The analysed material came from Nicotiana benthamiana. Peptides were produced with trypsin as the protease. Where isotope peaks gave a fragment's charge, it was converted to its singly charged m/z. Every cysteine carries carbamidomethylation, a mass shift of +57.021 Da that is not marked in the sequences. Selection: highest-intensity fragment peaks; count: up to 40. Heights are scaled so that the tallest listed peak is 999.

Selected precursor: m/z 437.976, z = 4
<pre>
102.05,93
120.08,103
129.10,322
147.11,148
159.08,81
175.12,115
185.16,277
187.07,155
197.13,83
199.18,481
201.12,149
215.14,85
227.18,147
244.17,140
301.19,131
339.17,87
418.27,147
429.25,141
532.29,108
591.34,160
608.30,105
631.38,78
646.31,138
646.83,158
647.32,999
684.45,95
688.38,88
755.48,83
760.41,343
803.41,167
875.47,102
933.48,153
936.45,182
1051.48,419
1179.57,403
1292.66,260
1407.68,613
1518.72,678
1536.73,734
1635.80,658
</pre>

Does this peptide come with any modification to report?
No, none.

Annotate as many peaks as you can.
y1+ 175.12
y4+ 591.34
y7+ 936.45
y8+ 1051.48
y9+ 1179.57
y10+ 1292.66
y10++ 646.83
y11+ 1407.68
y12+ 1536.73
y13+ 1635.80
y12-H2O+ 1518.72
a2+ 185.16
Imm-E 102.05

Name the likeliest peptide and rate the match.
IVEDLKDESEPYRR - near certain, 99%

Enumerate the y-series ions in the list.
y1, y4, y7, y8, y9, y10, y11, y12 and y13.

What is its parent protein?
Splicing factor 3B subunit 1 (LOC104224074, A0A1U7WH24, Nicotiana sylvestris), residues 806 to 819 (not unique: other genes encoding it, 1).

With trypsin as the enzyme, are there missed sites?
Missed sites: 2, after K6 and R13.